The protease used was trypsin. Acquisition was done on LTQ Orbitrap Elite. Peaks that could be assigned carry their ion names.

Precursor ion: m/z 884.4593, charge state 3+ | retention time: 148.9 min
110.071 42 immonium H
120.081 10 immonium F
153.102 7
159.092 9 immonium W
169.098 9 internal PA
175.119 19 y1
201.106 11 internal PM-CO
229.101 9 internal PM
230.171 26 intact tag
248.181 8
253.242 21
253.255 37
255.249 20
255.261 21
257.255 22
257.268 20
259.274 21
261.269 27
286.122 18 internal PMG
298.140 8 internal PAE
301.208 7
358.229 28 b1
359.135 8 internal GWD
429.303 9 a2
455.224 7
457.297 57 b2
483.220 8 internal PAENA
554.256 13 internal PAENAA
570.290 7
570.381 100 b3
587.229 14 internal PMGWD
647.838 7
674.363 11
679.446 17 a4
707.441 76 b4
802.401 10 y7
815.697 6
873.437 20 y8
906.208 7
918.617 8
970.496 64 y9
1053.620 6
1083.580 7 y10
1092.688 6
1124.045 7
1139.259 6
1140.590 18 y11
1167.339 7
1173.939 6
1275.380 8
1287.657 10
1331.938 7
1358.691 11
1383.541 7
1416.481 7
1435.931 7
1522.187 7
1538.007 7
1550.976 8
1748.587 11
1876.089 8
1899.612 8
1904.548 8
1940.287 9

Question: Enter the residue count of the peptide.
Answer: It has 22 residues.

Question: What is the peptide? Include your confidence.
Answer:
  (tmt)-QVIHPMGWDAFGLPAENAAIER	confident

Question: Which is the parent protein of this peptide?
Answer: leucine--tRNA ligase (MGAL_10B040261, A0A8B6HHI4), residues 136 to 157.